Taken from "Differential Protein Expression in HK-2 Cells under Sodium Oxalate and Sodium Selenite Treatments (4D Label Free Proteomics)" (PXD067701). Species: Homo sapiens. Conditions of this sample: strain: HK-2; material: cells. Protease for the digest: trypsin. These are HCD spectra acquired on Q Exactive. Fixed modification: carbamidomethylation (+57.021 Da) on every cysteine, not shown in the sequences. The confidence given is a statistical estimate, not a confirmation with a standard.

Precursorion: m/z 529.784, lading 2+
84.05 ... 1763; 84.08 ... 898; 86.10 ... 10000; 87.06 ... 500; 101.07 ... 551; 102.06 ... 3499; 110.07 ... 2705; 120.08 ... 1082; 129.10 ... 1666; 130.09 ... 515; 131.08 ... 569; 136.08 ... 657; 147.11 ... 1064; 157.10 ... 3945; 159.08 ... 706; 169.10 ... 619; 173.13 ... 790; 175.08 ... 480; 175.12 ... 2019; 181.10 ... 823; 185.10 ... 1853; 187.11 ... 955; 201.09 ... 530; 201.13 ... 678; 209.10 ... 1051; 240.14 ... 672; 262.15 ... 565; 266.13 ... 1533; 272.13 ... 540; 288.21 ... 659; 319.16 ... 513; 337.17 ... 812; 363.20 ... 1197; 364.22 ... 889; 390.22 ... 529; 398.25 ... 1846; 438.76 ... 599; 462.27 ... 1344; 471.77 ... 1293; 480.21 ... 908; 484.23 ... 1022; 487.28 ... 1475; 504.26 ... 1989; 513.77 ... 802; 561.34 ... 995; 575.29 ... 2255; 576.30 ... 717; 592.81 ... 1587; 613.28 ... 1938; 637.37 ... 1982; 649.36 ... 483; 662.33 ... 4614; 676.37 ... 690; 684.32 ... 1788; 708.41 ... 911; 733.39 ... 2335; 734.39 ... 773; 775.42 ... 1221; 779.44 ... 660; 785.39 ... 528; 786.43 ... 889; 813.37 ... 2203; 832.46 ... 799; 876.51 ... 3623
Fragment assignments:
imm E-18: 84.05
a1: 102.06
y1: 175.12
b2-18: 209.10
y3: 363.20
y4: 462.27
b5-18: 480.21
y5: 561.34
y6: 676.37
y7: 733.39
y8: 832.46
ID: EPVGDVVSTR, 99%
Modified residues: none | Elemental formula: C44H75N13O17 | Monoisotopic mass: 1057.5404 Da | Bonds covered: 7 of 9 | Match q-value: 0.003 | Source protein: Proliferation marker protein Ki-67 (MKI67, P46013) | Protein positions: 2969-2978 | Protein's organism: Homo sapiens | Observed mass: 1057.553 Da | Specificity: one end was not made by the enzyme | Order not shown by the fragments: E1-P2, S8-T9